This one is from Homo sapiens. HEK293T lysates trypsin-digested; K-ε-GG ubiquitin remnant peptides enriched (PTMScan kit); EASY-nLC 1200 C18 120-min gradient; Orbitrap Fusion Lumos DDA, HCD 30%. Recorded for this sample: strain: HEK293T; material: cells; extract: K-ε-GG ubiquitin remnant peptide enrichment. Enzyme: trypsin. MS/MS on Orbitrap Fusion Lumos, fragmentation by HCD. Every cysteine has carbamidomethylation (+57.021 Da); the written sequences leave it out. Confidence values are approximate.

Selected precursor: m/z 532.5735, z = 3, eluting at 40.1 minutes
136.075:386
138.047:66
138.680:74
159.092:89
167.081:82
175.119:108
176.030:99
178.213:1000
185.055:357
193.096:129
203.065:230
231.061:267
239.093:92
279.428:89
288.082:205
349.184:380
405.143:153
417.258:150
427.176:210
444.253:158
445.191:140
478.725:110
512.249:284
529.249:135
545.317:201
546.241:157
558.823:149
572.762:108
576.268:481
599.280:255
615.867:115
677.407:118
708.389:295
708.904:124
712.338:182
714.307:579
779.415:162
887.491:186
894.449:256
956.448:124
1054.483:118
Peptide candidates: {"QMGQPCDAYQK[GG]R": "99%"}
Chemical formula: C64H102N22O22S2 | Mass error: +0.4 ppm | Explained intensity: 29% | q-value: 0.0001 | Taxon: Homo sapiens | Measured neutral mass: 1594.699 Da | Order not fixed by the main ion series: Q1-Q4
Assigned peaks: 136.075 [Y immonium], 175.119 [y(1)], 417.258 [y(2)], 427.176 [b(4)-H2O], 445.191 [b(4)], 545.317 [y(3)], 576.268 [y(8)(2+)], 708.389 [y(4)], 779.415 [y(5)], 894.449 [y(6)], 1054.483 [y(7)]